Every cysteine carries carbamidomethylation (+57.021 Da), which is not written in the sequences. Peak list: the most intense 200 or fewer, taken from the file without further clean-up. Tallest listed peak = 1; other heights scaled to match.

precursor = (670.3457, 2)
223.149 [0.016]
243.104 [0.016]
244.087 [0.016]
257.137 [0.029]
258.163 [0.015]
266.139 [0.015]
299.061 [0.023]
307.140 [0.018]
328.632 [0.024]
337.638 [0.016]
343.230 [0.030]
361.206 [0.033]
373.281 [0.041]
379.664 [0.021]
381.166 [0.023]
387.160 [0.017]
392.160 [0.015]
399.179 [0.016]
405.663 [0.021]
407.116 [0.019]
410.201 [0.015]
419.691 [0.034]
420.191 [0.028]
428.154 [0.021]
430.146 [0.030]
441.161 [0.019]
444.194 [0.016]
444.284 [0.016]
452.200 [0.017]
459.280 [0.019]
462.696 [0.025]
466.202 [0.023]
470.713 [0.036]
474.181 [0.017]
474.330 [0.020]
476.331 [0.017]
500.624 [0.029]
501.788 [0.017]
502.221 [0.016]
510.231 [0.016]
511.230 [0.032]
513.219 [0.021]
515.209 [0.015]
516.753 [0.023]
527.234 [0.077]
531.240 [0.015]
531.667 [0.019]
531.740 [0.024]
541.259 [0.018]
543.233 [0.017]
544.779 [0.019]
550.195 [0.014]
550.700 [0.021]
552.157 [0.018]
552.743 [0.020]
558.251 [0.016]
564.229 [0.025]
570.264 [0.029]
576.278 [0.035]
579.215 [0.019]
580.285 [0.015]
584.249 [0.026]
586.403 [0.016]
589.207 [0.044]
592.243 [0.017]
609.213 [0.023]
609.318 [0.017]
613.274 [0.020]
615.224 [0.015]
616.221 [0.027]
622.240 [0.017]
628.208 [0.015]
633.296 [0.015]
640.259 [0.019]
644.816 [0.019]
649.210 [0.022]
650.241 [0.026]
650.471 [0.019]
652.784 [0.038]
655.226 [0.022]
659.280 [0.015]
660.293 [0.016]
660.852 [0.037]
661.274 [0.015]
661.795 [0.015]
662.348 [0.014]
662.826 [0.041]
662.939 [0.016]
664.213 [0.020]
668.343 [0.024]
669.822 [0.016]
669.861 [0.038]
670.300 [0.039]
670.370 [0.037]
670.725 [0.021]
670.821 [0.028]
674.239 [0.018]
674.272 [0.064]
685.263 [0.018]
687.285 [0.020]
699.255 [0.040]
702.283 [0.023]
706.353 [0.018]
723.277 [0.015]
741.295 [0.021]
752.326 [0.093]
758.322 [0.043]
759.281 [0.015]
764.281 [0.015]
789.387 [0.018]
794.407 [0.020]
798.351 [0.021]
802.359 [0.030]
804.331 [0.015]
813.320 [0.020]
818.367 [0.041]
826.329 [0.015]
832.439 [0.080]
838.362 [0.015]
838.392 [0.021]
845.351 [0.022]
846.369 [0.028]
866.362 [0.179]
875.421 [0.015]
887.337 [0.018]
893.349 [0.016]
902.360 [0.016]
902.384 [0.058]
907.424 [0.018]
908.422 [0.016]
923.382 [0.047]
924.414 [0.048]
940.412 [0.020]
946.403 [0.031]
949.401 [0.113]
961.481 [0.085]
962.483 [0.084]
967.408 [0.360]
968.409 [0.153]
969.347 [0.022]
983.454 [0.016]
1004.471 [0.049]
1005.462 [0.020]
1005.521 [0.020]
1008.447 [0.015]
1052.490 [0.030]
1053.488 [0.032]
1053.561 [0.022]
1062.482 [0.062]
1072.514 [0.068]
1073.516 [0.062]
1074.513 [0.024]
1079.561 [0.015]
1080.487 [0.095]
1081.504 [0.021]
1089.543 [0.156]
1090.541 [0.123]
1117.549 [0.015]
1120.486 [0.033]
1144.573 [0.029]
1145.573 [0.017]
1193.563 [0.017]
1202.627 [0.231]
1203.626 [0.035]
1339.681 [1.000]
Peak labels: y3 +LIK 373.281; y4 +T 474.330; y7 +DEN 832.439; y8 +E 961.481; y9 +Q 1089.543; y10 +I 1202.627; b6 752.326; b7 +N 866.362; b8 +T 967.408; b9 +L 1080.487; y9-NH3 1072.514; b8-H2O 949.401; b9-H2O 1062.482; b9-H2O^2 531.740; p 1339.681; y8+i 962.483; b8+i 968.409; y9-NH3+i 1073.516; y9-NH3+2i 1074.513; y9+i 1090.541; y10+i 1203.626
Putative IDs:
* HIQEDENTLIK, high
Formula: C57H94N16O21 | Monoisotopic mass: 1338.6779 Da | Matched intensity: 48% | Bond coverage: 8 of 10 | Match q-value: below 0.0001
Further peaks fit a co-eluting peptide: HFNQM(+15.99)LDYTSAENHCK [z=3] - y2 307.140; b3 399.179; b4 527.234; b5 674.272; y5 687.285; y6 758.322; y7 845.351; b7 902.384; y8 946.403

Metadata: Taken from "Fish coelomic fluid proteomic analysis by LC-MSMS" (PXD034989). Digest: trypsin. Note that the instrument was timsTOF Pro.